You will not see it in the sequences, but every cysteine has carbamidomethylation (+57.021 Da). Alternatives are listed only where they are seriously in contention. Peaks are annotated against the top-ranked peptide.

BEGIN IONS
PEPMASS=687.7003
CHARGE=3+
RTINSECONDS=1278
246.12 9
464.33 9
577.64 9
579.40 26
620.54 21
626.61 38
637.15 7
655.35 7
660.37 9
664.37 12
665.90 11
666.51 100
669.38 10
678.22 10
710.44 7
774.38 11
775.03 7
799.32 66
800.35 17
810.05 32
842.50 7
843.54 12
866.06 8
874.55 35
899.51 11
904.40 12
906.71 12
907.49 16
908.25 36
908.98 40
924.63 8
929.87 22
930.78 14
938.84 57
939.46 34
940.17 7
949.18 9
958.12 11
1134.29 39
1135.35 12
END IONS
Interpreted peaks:
y2: 246.12
y7: 799.32
y8++: 464.33
y10++: 579.40
y11++: 637.15
y12++: 710.44
y13++: 774.38
y14++: 810.05
y15++: 874.55
y16++: 938.84
y16+++: 626.61
b8: 904.40
b10: 1134.29
b16++: 908.25
b17++: 958.12
y16-H2O++: 929.87
b16-H2O++: 899.51
y7 isotope: 800.35
b10 isotope: 1135.35
Call: AIEEAKM(ox)DTEKPTLIEVK
Confidence in the match: 0.99
Modified residues: oxidation on M7 | Calculated monoisotopic mass: 2060.0711 Da | Intensity explained: 56% | Cleavages seen: 11 of 17 | Measured neutral mass: 2060.079 Da

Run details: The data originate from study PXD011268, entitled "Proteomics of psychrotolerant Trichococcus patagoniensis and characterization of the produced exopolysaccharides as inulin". Biological source: Trichococcus patagoniensis. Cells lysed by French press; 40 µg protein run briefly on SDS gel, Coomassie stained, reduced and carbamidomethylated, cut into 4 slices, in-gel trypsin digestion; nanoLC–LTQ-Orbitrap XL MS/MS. Recorded for this sample: strain: DSM 18806T; material: cells; treatment: growth at 0 °C; extract: French press lysate, in-gel tryptic digest; fraction: gel slice b. The digesting enzyme was trypsin. Spectra were acquired by CID fragmentation. Fragment masses are of low resolution, good to about 0.5 m/z.